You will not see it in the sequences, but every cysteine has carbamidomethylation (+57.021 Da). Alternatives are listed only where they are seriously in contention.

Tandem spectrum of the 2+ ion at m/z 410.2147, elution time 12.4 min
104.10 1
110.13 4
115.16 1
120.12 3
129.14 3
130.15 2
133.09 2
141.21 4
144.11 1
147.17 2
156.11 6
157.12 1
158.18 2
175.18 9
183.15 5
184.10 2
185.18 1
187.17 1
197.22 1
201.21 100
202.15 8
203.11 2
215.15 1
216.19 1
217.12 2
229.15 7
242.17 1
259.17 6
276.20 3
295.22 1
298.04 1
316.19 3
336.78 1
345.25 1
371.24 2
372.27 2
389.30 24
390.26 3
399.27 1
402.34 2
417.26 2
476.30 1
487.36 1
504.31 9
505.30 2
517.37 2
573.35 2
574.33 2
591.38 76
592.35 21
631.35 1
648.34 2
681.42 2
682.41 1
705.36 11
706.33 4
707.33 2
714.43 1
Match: DISDLTR (confidence 99%)
Modifications: none; Formula: C33H58N10O14; Precursor mass error: +1.8 ppm; Share of listed intensity explained: 74%; Protein match: Regulatory protein ArsR (Nmar_1628, A9A646)
Annotation: 175.18: y1, 276.20: y2, 389.30: y3, 504.31: y4, 591.38: y5, 229.15: b2, 316.19: b3, 158.18: y1-NH3, 259.17: y2-NH3, 372.27: y3-NH3, 574.33: y5-NH3, 201.21: a2, 390.26: y3 isotope, 505.30: y4 isotope, 592.35: y5 isotope

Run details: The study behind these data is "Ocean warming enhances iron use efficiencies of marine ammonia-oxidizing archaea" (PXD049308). Species sampled: Nitrosopumilus maritimus SCM1. The sample: strain: SCM1; material: whole cells; medium: trace metal clean medium with 1 mM ammonia. Proteolytic enzyme: trypsin. Spectrometer: Orbitrap Fusion. Low-resolution MS/MS; allow 0.5 m/z on fragment masses.